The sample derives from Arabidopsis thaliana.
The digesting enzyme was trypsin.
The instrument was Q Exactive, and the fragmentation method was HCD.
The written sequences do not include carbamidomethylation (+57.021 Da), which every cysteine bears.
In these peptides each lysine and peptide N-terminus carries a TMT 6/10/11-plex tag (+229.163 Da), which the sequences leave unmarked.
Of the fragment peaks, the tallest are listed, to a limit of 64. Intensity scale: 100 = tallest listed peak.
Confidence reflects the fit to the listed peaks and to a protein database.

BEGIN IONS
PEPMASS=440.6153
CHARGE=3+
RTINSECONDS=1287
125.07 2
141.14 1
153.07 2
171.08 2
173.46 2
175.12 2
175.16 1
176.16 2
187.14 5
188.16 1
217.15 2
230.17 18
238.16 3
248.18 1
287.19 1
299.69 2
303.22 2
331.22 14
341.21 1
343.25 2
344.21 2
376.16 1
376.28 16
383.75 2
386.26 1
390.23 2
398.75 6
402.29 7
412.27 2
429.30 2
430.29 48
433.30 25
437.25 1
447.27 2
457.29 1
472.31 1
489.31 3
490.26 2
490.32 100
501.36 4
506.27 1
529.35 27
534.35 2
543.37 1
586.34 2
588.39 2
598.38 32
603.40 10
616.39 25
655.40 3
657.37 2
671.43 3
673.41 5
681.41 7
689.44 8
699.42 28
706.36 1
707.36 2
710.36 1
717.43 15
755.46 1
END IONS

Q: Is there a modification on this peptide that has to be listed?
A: Nope.

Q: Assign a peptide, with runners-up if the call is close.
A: TVVSTLGGK - 99%

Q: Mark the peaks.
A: y2^2 217.15 | cleaved tag 230.17 | a1 303.22 | b1 331.22 | y5-NH3^2 344.21 | y1 376.28 | a2 402.29 | b2-H2O 412.27 | b2 430.29 | y2 433.30 | y3-H2O 472.31 | y3 490.32 | a3 501.36 | b3 529.35 | a4 588.39 | b4-H2O 598.38 | y4 603.40 | b4 616.39 | a5 689.44 | b5-H2O 699.42 | b5 717.43

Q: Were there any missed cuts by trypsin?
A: No.